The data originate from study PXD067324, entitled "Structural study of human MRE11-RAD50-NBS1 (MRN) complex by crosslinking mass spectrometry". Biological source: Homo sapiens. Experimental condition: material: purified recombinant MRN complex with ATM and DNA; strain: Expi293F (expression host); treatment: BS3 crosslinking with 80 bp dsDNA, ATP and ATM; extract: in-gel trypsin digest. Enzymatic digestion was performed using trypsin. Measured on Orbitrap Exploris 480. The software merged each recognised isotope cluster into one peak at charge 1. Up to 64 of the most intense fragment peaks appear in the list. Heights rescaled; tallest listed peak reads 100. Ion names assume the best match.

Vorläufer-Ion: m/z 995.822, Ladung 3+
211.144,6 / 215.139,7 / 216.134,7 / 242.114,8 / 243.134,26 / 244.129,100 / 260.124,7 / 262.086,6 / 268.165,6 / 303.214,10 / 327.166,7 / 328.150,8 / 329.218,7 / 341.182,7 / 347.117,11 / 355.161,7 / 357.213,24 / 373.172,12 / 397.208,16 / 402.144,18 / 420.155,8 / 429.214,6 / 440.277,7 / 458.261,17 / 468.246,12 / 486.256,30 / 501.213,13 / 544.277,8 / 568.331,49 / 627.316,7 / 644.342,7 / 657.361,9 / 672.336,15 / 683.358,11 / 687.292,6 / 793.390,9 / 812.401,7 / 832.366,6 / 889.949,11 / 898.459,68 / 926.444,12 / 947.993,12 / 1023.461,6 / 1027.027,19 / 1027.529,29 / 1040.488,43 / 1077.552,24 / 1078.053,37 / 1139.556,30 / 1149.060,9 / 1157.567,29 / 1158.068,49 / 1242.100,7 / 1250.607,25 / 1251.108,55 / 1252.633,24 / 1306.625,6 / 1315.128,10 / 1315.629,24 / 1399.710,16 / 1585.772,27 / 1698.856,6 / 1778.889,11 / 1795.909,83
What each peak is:
303.214	y2
440.277	y3
568.331	y5
683.358	y6
812.401	y7
926.444	y8
1040.488	y9
1139.556	y10
1252.633	y11
1399.710	y12
1585.772	y14
793.390	y14^2+
1698.856	y15
1795.909	y16
898.459	y16^2+
947.993	y17^2+
1027.027	y19^2+
1077.552	y20^2+
1157.567	y21^2+
1250.607	y22^2+
1315.128	y23^2+
244.129	b3
357.213	b4
486.256	b5
672.336	b6
832.366	b7
1023.461	y9-17
1778.889	y16-17
889.949	y16-17^2+
1149.060	y21-17^2+
1242.100	y22-17^2+
1306.625	y23-17^2+
468.246	b5-18
216.134	a3
329.218	a4
458.261	a5
644.342	a6
211.144	internal-PI
215.139	internal-LE-28
242.114	internal-TGT-18
243.134	internal-LE
260.124	internal-TGT
262.086	internal-C[Carbamidomethyl]T
268.165	internal-PIG
347.117	internal-WC[Carbamidomethyl]
397.208	internal-PIGE
420.155	internal-C[Carbamidomethyl]TGT
429.214	internal-LEW
544.277	internal-PIGEF
657.361	internal-PIGEFL
1027.529	y19^2+ iso1
1078.053	y20^2+ iso1
1158.068	y21^2+ iso1
1251.108	y22^2+ iso1
1315.629	y23^2+ iso1
Proposed peptide: SGVLEWC[Carbamidomethyl]TGTVPIGEFLVNNEDGAHKR, probability 99%
Molecular formula: C130H201N37O42S
Calculated mass: 2984.4451 Da
Explained intensity: 93%
From protein: Serine-protein kinase ATM (ATM, Q13315)
Position in protein: 2764-2790
Precursor neutral mass: 2984.444 Da